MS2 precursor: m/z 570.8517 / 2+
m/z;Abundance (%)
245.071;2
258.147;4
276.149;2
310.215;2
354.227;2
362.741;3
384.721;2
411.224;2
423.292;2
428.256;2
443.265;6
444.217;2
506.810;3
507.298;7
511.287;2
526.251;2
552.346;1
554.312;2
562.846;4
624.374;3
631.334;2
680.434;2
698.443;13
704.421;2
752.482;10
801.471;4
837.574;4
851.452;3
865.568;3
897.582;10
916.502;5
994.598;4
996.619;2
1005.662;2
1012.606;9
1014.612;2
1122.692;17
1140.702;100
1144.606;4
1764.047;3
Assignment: KDAKPVILEK
Reliability: 0.90
Modified residues: none | Elemental formula: C52H93N13O15 | Calculated monoisotopic mass: 1139.6914 Da | Precursor error: -2.2 ppm | Matched intensity: 64% | Bonds covered: 6 of 9 | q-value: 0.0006 | Taxon: Flavobacterium johnsoniae | Observed mass: 1139.689 Da | Order not shown by the fragments: A3-K4, P5-I7
Annotation:
- 1140.702: precursor
- 698.443: y6
- 897.582: y8
- 752.482: b7
- 1012.606: y9
- 443.265: b4
- 258.147: y2-H2O
- 994.598: b9
- 865.568: b8
- 506.810: y9 2+
- 680.434: y6-H2O

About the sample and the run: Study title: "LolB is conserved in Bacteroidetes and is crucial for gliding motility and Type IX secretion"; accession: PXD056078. The sample derives from Flavobacterium johnsoniae. Digest: trypsin. Tandem mass spectra were obtained on timsTOF Pro.